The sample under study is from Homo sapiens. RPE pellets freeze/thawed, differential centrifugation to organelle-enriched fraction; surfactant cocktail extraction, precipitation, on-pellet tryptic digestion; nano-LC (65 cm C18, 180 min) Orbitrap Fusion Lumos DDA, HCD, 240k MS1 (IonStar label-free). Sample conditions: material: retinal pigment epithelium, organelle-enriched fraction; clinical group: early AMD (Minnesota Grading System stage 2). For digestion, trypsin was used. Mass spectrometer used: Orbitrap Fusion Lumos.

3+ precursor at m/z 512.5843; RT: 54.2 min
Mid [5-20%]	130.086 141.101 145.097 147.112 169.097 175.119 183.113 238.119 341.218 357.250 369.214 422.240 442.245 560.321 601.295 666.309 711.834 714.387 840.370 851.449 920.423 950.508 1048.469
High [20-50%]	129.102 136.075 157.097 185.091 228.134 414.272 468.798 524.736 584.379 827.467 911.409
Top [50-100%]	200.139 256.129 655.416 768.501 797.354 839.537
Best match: INFLHADC[+57.0215]DKFR, probability 99%
Molecular formula: C68H102N20O19S; Precursor mass error: -2.6 ppm; Share of listed intensity explained: 19%; Organism: Homo sapiens; Peptide ends: one end was not made by the enzyme; Order taken from the database: F3-L4, D7-F11
Interpreted peaks: 175.119 [y1] | 840.370 [y6] | 911.409 [y7] | 1048.469 [y8] | 524.736 [y8++] | 711.834 [y11++] | 228.134 [b2] | 200.139 [a2]